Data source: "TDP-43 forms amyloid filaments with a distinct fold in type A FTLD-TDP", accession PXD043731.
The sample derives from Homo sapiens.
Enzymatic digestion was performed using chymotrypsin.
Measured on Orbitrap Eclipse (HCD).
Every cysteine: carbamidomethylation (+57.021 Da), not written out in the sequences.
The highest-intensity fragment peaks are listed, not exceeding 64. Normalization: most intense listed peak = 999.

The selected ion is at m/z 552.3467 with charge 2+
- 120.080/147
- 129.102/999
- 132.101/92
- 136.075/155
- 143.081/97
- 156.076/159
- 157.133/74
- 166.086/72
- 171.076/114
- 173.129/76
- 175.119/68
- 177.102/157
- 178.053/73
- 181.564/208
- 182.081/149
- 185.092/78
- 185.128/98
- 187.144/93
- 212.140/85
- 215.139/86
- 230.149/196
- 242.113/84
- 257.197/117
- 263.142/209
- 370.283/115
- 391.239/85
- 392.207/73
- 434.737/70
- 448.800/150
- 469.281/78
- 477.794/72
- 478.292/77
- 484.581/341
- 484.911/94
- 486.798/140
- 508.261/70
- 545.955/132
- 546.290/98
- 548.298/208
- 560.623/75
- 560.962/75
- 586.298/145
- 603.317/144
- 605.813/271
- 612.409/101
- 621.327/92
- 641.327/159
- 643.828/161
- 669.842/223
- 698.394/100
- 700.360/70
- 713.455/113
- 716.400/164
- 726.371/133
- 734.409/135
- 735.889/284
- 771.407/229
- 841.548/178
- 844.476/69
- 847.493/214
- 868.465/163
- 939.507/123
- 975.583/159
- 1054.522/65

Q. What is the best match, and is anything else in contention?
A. KKIIETKML
How sure: 0.99

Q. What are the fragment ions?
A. {"132.101": "y1 +L", "263.142": "y2 +M", "391.239": "y3 +K", "621.327": "y5 +ET", "734.409": "y6 +I", "847.493": "y7 +I", "975.583": "y8 +K", "257.197": "b2 +KK", "370.283": "b3 +I", "612.409": "b5 +IE", "713.455": "b6 +T", "841.548": "b7 +K", "486.798": "b8^2+ +M", "603.317": "y5-H2O", "716.400": "y6-H2O", "477.794": "b8-H2O^2+", "478.292": "b8-NH3^2+"}

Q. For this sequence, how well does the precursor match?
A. The calculated m/z is 552.3465, so the error is +0.4 ppm.

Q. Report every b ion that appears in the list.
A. b2, b3, b5, b6, b7 and b8.